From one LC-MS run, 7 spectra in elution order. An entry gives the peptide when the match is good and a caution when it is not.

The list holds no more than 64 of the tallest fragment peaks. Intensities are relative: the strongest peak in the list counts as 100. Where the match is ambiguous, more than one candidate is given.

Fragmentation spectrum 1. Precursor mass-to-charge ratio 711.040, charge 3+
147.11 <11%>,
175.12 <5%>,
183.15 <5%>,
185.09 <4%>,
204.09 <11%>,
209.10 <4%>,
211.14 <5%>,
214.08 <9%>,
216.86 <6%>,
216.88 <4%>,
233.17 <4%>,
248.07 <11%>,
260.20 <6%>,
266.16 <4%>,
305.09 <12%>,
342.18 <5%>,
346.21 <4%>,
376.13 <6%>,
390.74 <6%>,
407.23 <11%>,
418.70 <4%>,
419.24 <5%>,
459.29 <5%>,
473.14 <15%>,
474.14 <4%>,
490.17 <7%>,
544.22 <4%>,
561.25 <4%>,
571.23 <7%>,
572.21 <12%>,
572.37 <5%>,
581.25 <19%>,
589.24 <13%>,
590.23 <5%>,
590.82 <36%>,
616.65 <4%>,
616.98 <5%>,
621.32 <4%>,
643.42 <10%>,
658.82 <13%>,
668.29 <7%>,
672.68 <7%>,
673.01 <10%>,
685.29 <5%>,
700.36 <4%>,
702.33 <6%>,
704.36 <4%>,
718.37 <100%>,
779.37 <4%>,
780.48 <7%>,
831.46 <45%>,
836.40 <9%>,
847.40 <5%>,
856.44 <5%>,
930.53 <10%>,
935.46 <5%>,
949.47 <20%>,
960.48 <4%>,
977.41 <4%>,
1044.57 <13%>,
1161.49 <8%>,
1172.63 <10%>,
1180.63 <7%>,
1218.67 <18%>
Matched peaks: y1+ = 147.11 | y2+ = 260.20 | y4+ = 459.29 | y6+ = 643.42 | y7+ = 780.48 | y7++ = 390.74 | y11+ = 1180.63 | y11++ = 590.82 | y17+++ = 616.65 | y19+++ = 672.68 | b2+ = 211.14 | b4+ = 419.24 | b9+ = 949.47 | b15++ = 779.37 | b18++ = 935.46 | a2+ = 183.15 | prec-H2O+++ = 704.36 | y17+++ iso1 = 616.98
Hits:
* LPAHKDTADPSSEHALAQLK selected as M+2 - high
Elemental formula: C92H149N27O31; Stretches of unproven order: K5-D9, P10-E13, A17-Q18

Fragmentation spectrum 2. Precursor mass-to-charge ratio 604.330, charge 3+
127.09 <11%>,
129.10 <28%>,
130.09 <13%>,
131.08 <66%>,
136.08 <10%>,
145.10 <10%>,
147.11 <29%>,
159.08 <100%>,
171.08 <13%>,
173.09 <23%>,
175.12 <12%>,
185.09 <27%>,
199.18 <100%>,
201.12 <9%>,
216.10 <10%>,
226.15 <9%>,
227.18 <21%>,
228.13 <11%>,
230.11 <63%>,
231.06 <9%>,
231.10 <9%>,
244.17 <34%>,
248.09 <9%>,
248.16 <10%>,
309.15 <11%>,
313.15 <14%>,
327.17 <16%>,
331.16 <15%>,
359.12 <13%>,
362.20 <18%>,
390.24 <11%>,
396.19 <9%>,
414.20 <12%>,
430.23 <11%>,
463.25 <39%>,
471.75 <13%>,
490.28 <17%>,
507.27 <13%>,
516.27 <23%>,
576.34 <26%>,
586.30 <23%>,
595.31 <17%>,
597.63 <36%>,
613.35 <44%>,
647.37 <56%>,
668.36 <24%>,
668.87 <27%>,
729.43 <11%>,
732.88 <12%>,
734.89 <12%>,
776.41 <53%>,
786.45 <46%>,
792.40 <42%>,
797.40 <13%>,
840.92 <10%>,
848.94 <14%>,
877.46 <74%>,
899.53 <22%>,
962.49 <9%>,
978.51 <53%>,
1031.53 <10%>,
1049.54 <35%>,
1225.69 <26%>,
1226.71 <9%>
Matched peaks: y1+ = 147.11 | y4+ = 390.24 | y7+ = 729.43 | y8+ = 786.45 | y9+ = 899.53 | y12+ = 1225.69 | y12++ = 613.35 | y14++ = 734.89 | y15++ = 792.40 | y16++ = 848.94 | b2+ = 227.18 | y1-H2O+ = 129.10 | y1-NH3+ = 130.09 | y13-NH3++ = 668.87 | a2+ = 199.18 | int(QPT-H2O) = 309.15 | int(QPT) = 327.17 | int(DDQ) = 359.12
Hits:
* IIDDQPTQLGPNKGSVK selected as M+1 - very high
Elemental formula: C78H132N22O27; Stretches of unproven order: D4-Q5, P6-Q8, P11-K13, G14-V16

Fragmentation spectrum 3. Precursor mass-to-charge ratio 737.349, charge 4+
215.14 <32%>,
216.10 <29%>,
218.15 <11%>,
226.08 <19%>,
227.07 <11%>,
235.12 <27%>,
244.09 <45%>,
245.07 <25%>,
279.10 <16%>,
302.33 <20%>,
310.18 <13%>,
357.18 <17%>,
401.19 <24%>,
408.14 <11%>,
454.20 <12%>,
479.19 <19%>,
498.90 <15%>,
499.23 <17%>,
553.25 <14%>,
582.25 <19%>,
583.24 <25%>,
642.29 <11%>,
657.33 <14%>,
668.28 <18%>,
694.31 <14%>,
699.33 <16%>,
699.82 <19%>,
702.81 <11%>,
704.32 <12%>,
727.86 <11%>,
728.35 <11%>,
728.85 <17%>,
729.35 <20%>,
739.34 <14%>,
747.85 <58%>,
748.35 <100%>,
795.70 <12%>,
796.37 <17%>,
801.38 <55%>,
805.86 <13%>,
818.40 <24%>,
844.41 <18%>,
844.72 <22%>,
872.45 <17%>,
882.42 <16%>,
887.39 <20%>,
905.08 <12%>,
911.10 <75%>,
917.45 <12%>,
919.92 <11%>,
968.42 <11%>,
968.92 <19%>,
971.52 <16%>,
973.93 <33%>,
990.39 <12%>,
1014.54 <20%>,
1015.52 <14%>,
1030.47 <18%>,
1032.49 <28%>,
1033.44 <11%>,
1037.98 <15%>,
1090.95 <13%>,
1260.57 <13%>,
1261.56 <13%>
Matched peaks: y4+ = 553.25 | y5+ = 668.28 | y6+ = 796.37 | y8+ = 1030.47 | y12++ = 702.81 | y17++ = 973.93 | y18++ = 1037.98 | y22+++ = 844.72 | y23+++ = 882.42 | b2+ = 215.14 | b8+ = 872.45 | y12-NH3++ = 694.31
Hits:
* TISLEQ[Deamidated]AQKPSKDDTDSASFKDC[Carbamidomethyl]FAR - low
* TISLEQAQ[Deamidated]KPSKDDTDSASFKDC[Carbamidomethyl]FAR - very low
* TISLEQAQKPSKDDTDSASFKDC[Carbamidomethyl]FAR selected as M+1 - very low

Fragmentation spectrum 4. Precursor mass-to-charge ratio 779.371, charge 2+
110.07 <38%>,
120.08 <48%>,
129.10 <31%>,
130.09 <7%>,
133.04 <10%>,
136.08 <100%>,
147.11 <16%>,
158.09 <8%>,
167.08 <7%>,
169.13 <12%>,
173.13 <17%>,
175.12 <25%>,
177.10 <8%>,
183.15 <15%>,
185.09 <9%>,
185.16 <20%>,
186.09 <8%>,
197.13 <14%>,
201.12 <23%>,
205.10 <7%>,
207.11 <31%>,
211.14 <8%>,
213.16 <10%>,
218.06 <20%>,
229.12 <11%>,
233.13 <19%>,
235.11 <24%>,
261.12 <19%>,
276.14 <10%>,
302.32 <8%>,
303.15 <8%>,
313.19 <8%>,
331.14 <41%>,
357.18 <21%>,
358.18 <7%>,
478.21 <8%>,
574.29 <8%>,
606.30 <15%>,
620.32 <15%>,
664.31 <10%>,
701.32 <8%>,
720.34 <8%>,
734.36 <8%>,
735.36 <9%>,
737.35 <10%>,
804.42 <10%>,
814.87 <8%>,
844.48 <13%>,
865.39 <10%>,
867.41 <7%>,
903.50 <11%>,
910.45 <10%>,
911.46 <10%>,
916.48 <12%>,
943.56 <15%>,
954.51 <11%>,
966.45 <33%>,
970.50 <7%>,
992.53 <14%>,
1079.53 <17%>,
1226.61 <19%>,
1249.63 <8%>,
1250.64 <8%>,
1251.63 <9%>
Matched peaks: y1+ = 175.12 | y6+ = 620.32 | y7+ = 734.36 | y9+ = 966.45 | y10+ = 1079.53 | y11+ = 1226.61 | b2+ = 218.06 | b3+ = 331.14 | b4+ = 478.21 | y1-NH3+ = 158.09 | a1+ = 133.04 | a3+ = 303.15 | F immonium = 120.08 | Y immonium = 136.08 | y7+ iso1 = 735.36
Hits:
* C[Carbamidomethyl]GIFITMNPGYAGR selected as M+1 - very high
Elemental formula: C68H105N19O19S2; Stretches of unproven order: C1-G2, T6-M7, P9-G13

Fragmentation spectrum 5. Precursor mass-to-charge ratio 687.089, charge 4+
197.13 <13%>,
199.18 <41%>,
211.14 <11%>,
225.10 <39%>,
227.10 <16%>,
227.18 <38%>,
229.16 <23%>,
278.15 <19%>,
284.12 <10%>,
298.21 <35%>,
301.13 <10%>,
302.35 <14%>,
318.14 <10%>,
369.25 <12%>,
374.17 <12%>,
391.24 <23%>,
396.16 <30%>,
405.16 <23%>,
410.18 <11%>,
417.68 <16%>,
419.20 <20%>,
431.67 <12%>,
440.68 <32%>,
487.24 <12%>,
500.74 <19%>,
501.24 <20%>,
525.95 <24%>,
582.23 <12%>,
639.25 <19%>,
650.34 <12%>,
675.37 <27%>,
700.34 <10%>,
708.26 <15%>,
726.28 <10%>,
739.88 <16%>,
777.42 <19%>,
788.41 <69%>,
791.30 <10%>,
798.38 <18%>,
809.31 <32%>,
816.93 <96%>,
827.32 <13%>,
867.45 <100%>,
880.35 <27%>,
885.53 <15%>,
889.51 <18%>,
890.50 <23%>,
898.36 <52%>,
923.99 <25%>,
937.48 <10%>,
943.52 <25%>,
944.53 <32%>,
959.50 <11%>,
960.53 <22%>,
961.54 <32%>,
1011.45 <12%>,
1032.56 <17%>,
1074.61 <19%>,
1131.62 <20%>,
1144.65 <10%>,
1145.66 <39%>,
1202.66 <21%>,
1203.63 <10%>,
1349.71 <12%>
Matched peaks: y2+ = 278.15 | y3+ = 391.24 | y8+ = 1032.56 | y9+ = 1131.62 | y10+ = 1202.66 | y11+ = 1349.71 | y11++ = 675.37 | y12++ = 739.88 | y13++ = 788.41 | y13+++ = 525.95 | y14++ = 816.93 | y15++ = 867.45 | y16++ = 923.99 | y17++ = 959.50 | b2+ = 225.10 | b4+ = 410.18 | b6+ = 582.23 | b7+ = 639.25 | b8+ = 726.28 | b9+ = 827.32 | b10+ = 898.36 | b11+ = 1011.45 | b8-H2O+ = 708.26 | b9-H2O+ = 809.31 | b9-H2O++ = 405.16 | b10-H2O+ = 880.35 | b10-H2O++ = 440.68 | int(PE) = 227.10 | int(GPE) = 284.12
Hits:
* SHNAGDGSTALTGPEFAVQLREDLMK selected as M+1 - very high
Elemental formula: C116H186N34O41S; Stretches of unproven order: S1-H2, N3-A4, G5-D6, Q19-D23, M25-K26

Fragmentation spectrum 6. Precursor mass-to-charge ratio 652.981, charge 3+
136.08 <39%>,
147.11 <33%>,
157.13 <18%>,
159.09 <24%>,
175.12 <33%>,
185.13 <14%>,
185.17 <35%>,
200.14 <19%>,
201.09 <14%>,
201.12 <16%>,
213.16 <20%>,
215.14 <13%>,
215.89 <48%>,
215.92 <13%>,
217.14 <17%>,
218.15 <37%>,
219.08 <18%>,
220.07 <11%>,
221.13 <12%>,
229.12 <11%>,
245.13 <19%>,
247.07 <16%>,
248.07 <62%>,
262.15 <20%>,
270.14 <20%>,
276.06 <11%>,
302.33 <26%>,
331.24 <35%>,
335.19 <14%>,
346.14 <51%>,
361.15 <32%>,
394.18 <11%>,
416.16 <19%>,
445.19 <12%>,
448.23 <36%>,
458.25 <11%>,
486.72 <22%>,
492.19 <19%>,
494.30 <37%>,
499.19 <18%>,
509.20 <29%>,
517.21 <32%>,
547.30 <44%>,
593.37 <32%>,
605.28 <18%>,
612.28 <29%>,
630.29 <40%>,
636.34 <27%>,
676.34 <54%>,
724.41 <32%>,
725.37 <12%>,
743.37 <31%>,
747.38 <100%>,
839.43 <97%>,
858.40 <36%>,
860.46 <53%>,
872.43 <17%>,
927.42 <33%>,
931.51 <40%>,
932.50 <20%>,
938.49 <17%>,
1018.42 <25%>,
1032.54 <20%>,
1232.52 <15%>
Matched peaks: y1+ = 147.11 | y2+ = 218.15 | y3+ = 331.24 | y4+ = 494.30 | y5+ = 593.37 | y6+ = 724.41 | y7+ = 839.43 | y8+ = 938.49 | b3+ = 416.16 | b4+ = 517.21 | b5+ = 630.29 | b6+ = 743.37 | b7+ = 858.40 | b8+ = 1018.42 | b10+ = 1232.52 | y2-H2O+ = 200.14 | y2-NH3+ = 201.12 | b4-H2O+ = 499.19 | b5-H2O+ = 612.28 | int(VDM) = 346.14 | int(MVY) = 394.18 | int(DMVY) = 509.20 | Y immonium = 136.08
Hits:
* DYHTLLDC[Carbamidomethyl]VDMVYIAK selected as M+1 - very high
Elemental formula: C87H134N20O27S2; Stretches of unproven order: D1-H3

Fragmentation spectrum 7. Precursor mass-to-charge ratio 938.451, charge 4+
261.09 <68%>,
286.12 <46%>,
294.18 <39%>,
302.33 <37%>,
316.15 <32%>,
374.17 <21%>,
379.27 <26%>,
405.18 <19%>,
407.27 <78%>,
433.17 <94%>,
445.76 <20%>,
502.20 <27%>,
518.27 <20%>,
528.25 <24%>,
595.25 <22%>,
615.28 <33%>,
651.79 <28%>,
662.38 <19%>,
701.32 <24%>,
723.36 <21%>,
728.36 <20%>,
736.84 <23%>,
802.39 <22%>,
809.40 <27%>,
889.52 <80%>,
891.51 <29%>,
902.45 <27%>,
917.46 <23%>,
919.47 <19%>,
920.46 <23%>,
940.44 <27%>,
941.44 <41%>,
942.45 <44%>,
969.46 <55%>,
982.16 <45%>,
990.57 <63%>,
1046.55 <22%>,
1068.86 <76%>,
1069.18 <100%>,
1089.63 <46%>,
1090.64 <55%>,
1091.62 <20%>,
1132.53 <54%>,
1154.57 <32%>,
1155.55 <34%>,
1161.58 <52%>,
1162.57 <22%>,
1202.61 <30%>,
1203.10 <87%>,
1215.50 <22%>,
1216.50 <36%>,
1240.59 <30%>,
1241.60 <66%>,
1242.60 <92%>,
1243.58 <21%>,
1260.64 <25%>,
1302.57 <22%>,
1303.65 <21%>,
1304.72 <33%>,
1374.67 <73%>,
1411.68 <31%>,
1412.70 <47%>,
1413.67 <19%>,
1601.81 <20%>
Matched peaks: y9+ = 1046.55 | y10+ = 1161.58 | y11+ = 1260.64 | y12+ = 1374.67 | y14+ = 1601.81 | y16++ = 902.45 | y26+++ = 982.16 | y28+++ = 1068.86 | b4+ = 433.17 | b3-H2O+ = 286.12 | b5-H2O+ = 528.25 | a4+ = 405.18
Hits:
* ATMEIPYPVHC[Carbamidomethyl]C[Carbamidomethyl]FGALVAMNINVDETNSQALRK selected as M+1 - high
Elemental formula: C161H257N45O50S4; Stretches of unproven order: A1-E4, P6-Y7, P8-V17, A18-M19, N20-I21, E25-K33

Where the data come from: Source species: Giardia duodenalis assemblage B. Experimental condition: strain: WBC6; material: trophozoites; genotype: wild type (untransfected); medium: modified TYI-S-33. The digestion used trypsin. Mass spectrometer: Q Exactive HF. Fragmentation method: HCD.